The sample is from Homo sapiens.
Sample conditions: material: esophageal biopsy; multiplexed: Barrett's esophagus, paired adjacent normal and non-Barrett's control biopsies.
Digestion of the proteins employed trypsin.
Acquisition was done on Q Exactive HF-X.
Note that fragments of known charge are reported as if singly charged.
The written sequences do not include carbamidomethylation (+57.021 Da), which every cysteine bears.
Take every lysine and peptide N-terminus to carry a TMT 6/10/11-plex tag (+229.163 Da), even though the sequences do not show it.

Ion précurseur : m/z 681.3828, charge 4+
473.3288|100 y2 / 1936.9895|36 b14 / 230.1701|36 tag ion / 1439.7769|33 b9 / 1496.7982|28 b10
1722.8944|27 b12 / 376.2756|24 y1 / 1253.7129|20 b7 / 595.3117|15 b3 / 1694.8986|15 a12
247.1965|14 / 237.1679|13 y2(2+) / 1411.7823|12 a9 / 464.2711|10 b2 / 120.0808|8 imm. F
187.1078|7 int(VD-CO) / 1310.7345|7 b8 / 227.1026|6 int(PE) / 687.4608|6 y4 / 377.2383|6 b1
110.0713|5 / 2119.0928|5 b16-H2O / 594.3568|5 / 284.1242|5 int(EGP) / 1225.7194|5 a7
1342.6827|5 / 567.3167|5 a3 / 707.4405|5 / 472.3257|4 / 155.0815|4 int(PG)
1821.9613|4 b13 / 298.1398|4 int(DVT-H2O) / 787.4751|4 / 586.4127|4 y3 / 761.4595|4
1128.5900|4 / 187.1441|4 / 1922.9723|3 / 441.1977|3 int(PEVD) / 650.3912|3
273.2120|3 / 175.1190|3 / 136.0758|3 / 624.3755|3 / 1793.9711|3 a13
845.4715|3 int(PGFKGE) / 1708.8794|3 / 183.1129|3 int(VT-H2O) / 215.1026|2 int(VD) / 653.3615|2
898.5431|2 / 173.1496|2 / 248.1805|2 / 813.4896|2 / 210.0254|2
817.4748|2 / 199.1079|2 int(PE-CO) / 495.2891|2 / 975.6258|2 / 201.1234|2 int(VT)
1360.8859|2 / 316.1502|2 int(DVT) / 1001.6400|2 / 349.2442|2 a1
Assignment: FSMPGFKGEGPEVDVTLPK
ID confidence: 99%
Precursor mass error: +0.0 ppm | Cleavages seen: 14 of 18 | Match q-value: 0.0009 | Protein: Neuroblast differentiation-associated protein AHNAK (AHNAK, Q09666) | Organism: Homo sapiens | Order not fixed by the main ion series: P4-K7, P11-E12